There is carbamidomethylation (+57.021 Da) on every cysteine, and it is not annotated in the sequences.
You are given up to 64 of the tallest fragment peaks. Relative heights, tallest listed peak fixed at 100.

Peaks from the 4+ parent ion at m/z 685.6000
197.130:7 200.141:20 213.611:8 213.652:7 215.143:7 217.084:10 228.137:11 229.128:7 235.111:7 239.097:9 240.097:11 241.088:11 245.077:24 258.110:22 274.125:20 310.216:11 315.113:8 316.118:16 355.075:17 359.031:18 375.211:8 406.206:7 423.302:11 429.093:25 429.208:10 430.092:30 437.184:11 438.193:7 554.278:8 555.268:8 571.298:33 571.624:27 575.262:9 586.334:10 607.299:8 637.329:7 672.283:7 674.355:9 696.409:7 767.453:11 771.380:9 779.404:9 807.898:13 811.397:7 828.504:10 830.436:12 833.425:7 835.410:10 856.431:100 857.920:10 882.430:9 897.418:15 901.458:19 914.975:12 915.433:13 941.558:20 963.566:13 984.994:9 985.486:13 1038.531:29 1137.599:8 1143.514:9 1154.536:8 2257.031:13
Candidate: DEALDQVSGIPGCIFVHASGFIGGHR, probability 0.90
Modified residues: only the fixed ones; Monoisotopic mass: 2738.3235 Da; Precursor error: +17.3 ppm; Cleavages seen: 12 of 25; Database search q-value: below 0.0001; Taxon: Homo sapiens; Order not shown by the fragments: D1-E2, L4-Q6, S8-I10, C13-F15, S19-I22, G23-R26
Peak labels: y4++ at 213.611, a2 at 217.084, int. IGG at 228.137, b2 at 245.077, int. PGC at 315.113, b3 at 316.118, y16+++ at 571.298, b6 at 672.283, y14++ at 779.404, y15++ at 807.898, y8 at 830.436, y16++ at 856.431, y9 at 901.458, y19++ at 984.994, y10 at 1038.531, y11 at 1137.599

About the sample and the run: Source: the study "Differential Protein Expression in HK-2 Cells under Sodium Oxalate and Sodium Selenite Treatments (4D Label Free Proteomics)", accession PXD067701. The sample derives from Homo sapiens. Recorded for this sample: strain: HK-2; material: cells. Protease: trypsin. Instrument and fragmentation method: Q Exactive, HCD.